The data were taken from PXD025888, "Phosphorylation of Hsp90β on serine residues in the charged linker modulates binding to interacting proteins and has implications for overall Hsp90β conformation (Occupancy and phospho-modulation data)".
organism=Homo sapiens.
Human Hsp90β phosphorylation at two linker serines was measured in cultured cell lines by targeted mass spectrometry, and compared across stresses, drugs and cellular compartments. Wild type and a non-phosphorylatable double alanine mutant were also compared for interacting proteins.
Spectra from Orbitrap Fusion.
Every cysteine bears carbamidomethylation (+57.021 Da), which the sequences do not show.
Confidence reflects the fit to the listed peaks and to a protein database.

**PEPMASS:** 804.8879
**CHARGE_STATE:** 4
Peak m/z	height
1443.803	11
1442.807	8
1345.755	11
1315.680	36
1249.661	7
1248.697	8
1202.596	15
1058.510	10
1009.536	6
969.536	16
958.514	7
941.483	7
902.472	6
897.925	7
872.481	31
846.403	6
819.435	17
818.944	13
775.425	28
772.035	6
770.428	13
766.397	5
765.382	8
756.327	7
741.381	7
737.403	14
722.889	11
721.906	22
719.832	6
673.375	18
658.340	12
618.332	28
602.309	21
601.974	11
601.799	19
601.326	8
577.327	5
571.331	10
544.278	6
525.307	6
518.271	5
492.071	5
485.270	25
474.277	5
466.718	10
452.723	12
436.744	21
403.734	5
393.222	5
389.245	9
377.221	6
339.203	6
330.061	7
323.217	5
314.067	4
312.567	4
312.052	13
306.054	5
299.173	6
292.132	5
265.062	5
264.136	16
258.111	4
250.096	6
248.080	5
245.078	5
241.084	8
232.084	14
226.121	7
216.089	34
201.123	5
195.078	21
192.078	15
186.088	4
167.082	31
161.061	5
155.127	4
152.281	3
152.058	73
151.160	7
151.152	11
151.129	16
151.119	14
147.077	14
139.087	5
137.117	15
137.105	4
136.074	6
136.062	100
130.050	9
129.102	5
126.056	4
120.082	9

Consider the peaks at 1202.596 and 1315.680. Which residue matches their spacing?
They sit 113.084 apart, and that matches leucine or isoleucine (L/I) (residue mass 113.084).

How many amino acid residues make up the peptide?
Residues: 28.

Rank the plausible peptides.
VK[Label:13C(6)15N(2)]EVHDELEDLPS[Phospho]PPPPLS[Phospho]PPPTTSPHK[Label:13C(6)15N(2)] (near certain)

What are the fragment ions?
137.12 = y1-H2O, 155.13 = y1, 201.12 = b5+++, 389.25 = y3, 393.22 = int. PPPT, 436.74 = y8++, 485.27 = y9++, 544.28 = b9++, 577.33 = y5, 601.80 = b10++, 602.31 = b10++ isotope, 658.34 = b11++, 673.38 = y13-H3PO4++, 721.91 = y14-H3PO4++, 741.38 = b13-H3PO4++, 770.43 = y15-H3PO4++, 775.43 = y7, 819.44 = y15++, 872.48 = y8, 902.47 = y17-H3PO4++, 941.48 = b8-NH3, 958.51 = b8, 969.54 = y9, 1202.60 = b10, 1248.70 = y12-H3PO4, 1315.68 = b11, 1345.76 = y13-H3PO4, 1442.81 = y14-H3PO4, 1443.80 = y14-H3PO4 isotope

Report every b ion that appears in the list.
b5, b8, b9, b10 and b11.

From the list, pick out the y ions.
y1, y3, y5, y7, y8, y9 and y15.